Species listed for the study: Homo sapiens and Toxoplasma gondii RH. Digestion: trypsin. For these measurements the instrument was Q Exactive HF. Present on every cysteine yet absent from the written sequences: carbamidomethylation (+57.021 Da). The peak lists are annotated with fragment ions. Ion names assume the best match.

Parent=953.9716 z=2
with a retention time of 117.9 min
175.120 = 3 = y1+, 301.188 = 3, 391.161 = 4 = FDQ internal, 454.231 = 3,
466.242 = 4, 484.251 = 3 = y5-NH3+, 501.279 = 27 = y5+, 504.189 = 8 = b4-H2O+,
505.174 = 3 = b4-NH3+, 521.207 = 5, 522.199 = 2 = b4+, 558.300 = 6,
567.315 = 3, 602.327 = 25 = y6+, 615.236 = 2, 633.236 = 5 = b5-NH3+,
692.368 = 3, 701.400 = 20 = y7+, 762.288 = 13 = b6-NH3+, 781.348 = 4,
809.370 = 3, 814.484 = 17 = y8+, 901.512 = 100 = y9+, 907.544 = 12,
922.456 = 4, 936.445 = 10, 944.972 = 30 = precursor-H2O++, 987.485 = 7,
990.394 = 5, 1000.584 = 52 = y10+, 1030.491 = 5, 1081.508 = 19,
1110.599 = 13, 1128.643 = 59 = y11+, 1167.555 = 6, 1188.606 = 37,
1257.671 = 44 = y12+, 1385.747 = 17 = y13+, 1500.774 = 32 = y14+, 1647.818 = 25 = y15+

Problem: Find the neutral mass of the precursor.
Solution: Neutral mass = 2 × (m/z − 1.00728) = 1905.929 Da.

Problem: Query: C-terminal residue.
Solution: R (arginine).

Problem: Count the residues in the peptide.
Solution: Peptide length = 17 residues.

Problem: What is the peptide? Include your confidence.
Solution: QMFDQEQVSLVTPAASR
Confidence in the match: 0.99
Next best: n/a

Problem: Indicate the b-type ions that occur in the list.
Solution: b4.

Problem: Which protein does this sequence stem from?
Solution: Myosin F (BN1205_029490, B9QML2, Toxoplasma gondii), residues 1638 to 1654.